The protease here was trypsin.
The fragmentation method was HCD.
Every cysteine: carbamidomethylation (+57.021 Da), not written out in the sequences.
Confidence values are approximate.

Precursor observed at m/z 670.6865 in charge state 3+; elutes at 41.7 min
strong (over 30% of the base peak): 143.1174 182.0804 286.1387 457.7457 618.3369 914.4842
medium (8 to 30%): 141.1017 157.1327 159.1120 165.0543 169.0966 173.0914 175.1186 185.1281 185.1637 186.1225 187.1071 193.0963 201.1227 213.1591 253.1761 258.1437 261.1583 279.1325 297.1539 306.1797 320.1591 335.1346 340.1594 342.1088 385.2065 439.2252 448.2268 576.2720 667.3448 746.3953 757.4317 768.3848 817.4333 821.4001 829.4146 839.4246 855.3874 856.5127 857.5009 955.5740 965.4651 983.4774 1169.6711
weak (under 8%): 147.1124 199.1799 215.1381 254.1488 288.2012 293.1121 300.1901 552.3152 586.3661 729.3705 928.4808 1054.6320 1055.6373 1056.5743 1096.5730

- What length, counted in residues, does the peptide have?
  19 residues long.

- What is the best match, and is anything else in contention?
  TTHVLDTASGLPAQGLCLR (firm)

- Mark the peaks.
  internal-PA-CO 141.1017 | internal-PA 169.0966 | internal-TA 173.0914 | y1 175.1186 | internal-VL-CO 185.1637 | internal-VL 213.1591 | internal-SGL 258.1437 | y2 288.2012 | internal-PAQ 297.1539 | b3 340.1594 | b4 439.2252 | y3 448.2268 | y8++ 457.7457 | b5 552.3152 | y5 618.3369 | b6 667.3448 | y6-NH3 729.3705 | y6 746.3953 | b7 768.3848 | y7 817.4333 | b8 839.4246 | y8 914.4842 | b10-H2O 965.4651 | b10 983.4774 | b11 1096.5730

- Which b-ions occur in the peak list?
  b3, b4, b5, b6, b7, b8, b10 and b11.

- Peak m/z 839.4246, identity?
  m/z 839.4246 is identified as b8, representing the first 8 residues (TTHVLDTA), charge 1+.

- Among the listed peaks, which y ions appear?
  y1, y2, y3, y5, y6, y7 and y8.